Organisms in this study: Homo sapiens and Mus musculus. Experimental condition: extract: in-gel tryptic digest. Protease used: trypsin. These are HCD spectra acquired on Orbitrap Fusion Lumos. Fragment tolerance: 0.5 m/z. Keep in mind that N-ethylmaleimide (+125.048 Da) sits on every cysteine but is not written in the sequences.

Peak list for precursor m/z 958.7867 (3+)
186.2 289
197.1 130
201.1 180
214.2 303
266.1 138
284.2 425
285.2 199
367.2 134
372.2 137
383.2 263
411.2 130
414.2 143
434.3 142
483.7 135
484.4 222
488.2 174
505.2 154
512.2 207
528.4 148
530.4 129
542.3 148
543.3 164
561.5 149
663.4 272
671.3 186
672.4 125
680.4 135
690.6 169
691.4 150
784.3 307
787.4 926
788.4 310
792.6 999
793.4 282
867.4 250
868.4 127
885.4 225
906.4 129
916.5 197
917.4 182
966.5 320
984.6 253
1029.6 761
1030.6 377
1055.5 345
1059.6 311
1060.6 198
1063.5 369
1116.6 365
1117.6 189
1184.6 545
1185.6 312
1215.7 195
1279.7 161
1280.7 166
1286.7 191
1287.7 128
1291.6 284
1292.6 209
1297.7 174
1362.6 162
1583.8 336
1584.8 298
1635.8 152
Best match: (ac)-AYHEQLTVAEITNACFEPANQMVK (0.45)
Observed mass: 2873.338 Da
What each peak is:
186.2 289 n/a
197.1 130 n/a
201.1 180 n/a
214.2 303 n/a
266.1 138 n/a
284.2 425 n/a
285.2 199 n/a
367.2 134 n/a
372.2 137 n/a
383.2 263 n/a
411.2 130 n/a
414.2 143 b3
434.3 142 n/a
483.7 135 n/a
484.4 222 n/a
488.2 174 y4-NH3
505.2 154 y4
512.2 207 n/a
528.4 148 b9^2+
530.4 129 n/a
542.3 148 n/a
543.3 164 b4
561.5 149 n/a
663.4 272 n/a
671.3 186 b5
672.4 125 n/a
680.4 135 n/a
690.6 169 n/a
691.4 150 n/a
784.3 307 b6
787.4 926 y7
788.4 310 y7 isotope
792.6 999 b14^2+
793.4 282 n/a
867.4 250 b7-H2O
868.4 127 n/a
885.4 225 b7
906.4 129 b15^2+
916.5 197 y8
917.4 182 n/a
966.5 320 b8-H2O
984.6 253 b8
1029.6 761 n/a
1030.6 377 n/a
1055.5 345 b9
1059.6 311 n/a
1060.6 198 n/a
1063.5 369 y9
1116.6 365 n/a
1117.6 189 n/a
1184.6 545 b10
1185.6 312 n/a
1215.7 195 n/a
1279.7 161 b11-H2O
1280.7 166 n/a
1286.7 191 n/a
1287.7 128 n/a
1291.6 284 y10
1292.6 209 y10 isotope
1297.7 174 b11
1362.6 162 y11
1583.8 336 b14
1584.8 298 b14 isotope
1635.8 152 n/a